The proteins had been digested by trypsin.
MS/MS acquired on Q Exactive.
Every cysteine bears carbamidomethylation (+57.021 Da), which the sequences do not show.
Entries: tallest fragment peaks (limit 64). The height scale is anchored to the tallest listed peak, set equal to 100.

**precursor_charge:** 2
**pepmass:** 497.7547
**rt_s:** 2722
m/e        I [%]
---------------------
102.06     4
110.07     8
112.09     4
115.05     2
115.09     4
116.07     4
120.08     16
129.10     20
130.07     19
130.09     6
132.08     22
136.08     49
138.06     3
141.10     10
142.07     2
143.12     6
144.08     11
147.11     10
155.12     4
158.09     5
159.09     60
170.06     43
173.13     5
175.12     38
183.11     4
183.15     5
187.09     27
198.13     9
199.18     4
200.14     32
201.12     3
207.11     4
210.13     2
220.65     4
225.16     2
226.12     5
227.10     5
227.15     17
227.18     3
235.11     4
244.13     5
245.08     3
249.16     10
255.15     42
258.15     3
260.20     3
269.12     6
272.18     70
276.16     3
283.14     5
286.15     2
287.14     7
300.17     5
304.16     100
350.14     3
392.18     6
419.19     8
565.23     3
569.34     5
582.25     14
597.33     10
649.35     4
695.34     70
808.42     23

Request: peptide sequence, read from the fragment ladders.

The precursor m/z of 497.7547 at charge 2+ translates to a neutral mass of 993.495 Da.

y series from the C-terminal end, starting value H2O + H+ (19.018):
y1 175.12: +156.10 = R
y2 304.16: +129.04 = E
y3 419.19: +115.03 = D
y4 582.25: +163.06 = Y
y5 695.34: +113.09 = L/I
y6 808.42: +113.08 = L/I
Last y -> MH+ (whole peptide): 186.08 = W

We match the spectrum to WILYDER, calculated mass 993.492 Da. Caveat: nothing in these steps tells L from I.

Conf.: confident
Assigned peaks: 304.16 y2, 695.34 y5, 272.18 a2, 159.09 imm. W, 136.08 imm. Y, 175.12 y1, 808.42 y6, 582.25 y4, 419.19 y3, 287.14 y2-NH3, 392.18 internal LYD, 158.09 y1-NH3, 300.17 b2, 199.18 internal IL-CO, 102.06 imm. E, 112.09 imm. R-NH3, 227.18 internal IL, 565.23 y4-NH3, 245.08 internal DE, 286.15 y2-H2O